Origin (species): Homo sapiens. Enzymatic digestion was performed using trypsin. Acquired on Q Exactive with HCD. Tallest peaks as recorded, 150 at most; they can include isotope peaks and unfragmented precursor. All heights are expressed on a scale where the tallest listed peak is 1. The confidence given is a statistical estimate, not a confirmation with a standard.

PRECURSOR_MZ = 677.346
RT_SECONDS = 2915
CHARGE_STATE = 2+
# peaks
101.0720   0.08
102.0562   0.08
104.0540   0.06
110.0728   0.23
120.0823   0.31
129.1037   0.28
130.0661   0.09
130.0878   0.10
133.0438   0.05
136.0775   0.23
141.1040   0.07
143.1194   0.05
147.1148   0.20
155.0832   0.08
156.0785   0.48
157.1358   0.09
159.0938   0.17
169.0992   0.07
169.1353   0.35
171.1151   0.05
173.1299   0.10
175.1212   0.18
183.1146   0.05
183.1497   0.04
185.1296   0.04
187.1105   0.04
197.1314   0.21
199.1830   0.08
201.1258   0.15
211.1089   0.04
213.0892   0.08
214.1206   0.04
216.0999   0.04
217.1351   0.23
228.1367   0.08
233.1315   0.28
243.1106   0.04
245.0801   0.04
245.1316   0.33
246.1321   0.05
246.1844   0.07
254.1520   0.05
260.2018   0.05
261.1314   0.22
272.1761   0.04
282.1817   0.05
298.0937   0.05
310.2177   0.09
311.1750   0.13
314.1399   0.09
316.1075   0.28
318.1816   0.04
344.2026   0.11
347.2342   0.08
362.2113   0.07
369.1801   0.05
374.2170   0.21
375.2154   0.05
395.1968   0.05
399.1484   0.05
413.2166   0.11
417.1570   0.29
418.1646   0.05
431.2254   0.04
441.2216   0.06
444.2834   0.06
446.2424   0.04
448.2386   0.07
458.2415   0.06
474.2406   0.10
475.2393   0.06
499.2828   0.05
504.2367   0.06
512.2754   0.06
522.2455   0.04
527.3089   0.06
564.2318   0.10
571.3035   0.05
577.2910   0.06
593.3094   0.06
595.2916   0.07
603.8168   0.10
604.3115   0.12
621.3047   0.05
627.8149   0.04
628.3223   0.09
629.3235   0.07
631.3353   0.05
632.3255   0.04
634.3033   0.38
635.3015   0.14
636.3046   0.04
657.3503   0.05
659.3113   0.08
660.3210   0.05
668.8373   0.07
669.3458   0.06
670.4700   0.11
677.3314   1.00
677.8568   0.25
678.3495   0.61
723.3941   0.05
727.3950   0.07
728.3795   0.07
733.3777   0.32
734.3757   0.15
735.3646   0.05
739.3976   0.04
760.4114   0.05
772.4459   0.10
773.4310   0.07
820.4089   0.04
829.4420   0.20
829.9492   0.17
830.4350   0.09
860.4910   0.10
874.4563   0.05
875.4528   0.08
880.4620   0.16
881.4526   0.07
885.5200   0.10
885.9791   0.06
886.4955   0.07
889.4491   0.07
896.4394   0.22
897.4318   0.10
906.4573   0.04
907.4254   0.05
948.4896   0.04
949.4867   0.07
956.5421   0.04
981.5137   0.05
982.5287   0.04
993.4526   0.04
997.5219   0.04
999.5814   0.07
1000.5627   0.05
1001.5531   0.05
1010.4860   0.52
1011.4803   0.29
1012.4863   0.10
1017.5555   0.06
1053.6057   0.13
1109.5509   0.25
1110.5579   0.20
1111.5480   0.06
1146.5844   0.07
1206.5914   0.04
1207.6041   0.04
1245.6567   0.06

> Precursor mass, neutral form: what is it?
1352.677 Da, found by subtracting 1.00728 from the m/z and multiplying the difference by 2.

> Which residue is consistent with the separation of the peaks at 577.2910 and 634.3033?
For a gap of 57.0123, the match is glycine (G), with residue mass 57.0215.

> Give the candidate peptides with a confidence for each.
{"FPVNYVGEC(+57.02)IR": 0.99}

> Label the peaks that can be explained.
ion	m/z
imm E	102.06
imm F	120.08
imm C(cam)	133.04
imm Y	136.08
y1	175.12
a2	217.14
b2	245.13
b2 M+1	246.13
int(PVN)	311.18
b3	344.20
b4-NH3	441.22
y3	448.24
b4	458.24
int(PVNY)	474.24
int(PVNY) M+1	475.24
y4	577.29
y10-NH3(2+)	595.29
y10(2+)	603.82
b5	621.30
y5	634.30
y5 M+1	635.30
y5 M+2	636.30
precursor-NH3(2+)	668.84
y6	733.38
y6 M+1	734.38
y7	896.44
b8	906.46
y8-NH3	993.45
y8	1010.49
y8 M+1	1011.48
y8 M+2	1012.49
y9	1109.55
y9 M+1	1110.56
y10	1206.59
y10 M+1	1207.60

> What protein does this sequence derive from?
Presequence protease, mitochondrial (PITRM1, Q5JRX3), residues 861 to 871.

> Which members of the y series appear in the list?
y1, y3, y4, y5, y6, y7, y8, y9 and y10.

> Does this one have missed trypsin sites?
No missed sites.